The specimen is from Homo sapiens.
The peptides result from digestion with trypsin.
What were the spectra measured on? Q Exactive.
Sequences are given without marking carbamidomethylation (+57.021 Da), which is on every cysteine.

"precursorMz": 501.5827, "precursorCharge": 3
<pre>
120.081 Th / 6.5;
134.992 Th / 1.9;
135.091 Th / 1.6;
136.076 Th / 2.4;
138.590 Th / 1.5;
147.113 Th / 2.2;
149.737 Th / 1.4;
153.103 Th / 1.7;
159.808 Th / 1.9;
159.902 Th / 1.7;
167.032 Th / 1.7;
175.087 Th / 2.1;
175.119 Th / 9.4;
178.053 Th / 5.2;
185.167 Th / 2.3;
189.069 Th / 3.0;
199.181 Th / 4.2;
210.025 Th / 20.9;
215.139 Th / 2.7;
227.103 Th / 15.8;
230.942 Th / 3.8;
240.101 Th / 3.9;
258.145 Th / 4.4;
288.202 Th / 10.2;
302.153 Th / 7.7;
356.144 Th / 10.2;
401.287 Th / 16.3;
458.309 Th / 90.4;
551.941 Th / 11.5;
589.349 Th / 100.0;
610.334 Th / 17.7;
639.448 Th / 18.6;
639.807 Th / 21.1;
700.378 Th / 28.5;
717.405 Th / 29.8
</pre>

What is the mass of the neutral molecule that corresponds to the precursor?
Applying (m/z − 1.00728) × 3 yields 1501.726 Da.

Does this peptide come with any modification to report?
No modification to report.

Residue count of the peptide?
Peptide length = 13 residues.

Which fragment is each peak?
ion	m/z
y1 +R	175.119
y2 +L	288.202
y3 +L	401.287
y4 +G	458.309
y5 +M	589.349
y6 +Q	717.405
b2 +MG	189.069
b3 +I	302.153
y6-NH3	700.378
int PE	227.103
int PEE	356.144

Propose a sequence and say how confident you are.
#1 MGIPEEEQMGLLR (99%)

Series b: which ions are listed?
b2 and b3.